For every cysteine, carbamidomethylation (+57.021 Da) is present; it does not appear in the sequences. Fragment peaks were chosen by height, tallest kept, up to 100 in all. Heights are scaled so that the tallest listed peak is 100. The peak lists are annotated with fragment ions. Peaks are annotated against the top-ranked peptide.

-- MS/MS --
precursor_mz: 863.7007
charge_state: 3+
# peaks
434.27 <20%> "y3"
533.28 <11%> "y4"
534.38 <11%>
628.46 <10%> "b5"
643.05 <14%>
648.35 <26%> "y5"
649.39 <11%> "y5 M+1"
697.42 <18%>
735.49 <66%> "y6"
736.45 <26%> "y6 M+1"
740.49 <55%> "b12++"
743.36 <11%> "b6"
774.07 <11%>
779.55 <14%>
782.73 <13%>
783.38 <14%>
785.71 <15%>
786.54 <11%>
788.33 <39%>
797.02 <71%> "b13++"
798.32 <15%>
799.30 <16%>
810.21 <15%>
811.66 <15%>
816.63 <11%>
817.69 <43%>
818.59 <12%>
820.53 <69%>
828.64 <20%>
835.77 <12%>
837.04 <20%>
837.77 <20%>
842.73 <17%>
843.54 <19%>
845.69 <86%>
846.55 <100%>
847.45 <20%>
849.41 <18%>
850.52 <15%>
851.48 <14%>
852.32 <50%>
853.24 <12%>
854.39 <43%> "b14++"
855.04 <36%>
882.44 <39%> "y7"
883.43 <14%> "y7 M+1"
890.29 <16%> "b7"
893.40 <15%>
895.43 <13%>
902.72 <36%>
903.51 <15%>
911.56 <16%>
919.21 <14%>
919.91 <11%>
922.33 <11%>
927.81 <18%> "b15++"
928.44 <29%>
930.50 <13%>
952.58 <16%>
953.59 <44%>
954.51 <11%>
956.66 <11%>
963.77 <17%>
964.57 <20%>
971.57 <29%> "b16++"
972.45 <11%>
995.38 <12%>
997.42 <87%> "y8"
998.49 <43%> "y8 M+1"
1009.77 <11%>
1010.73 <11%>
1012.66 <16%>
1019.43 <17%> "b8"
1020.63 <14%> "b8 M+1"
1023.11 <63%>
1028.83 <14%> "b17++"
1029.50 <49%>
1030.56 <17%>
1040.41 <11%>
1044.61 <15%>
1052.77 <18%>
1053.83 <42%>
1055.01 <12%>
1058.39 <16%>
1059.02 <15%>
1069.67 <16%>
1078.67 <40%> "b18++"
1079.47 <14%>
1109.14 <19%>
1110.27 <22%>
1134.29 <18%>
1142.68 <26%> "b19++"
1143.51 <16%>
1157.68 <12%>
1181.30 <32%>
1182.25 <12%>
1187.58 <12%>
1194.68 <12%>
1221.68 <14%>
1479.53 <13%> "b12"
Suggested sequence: KANQWDFEDDDDIDFSDVQMR (0.99)
Modifications: none | Chemical formula: C110H157N29O42S | Precursor error: +1.6 ppm | Observed mass: 2588.080 Da | Order not shown by the fragments: K1-W5, M20-R21

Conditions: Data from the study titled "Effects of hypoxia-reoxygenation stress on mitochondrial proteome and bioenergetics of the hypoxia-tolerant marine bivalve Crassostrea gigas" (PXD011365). This sample is of Magallana gigas origin. Sample conditions: material: gill mitochondria; extract: phosphoprotein-enriched mitochondrial proteins. The digestion used trypsin. Fragment masses are of low resolution, good to about 0.5 m/z.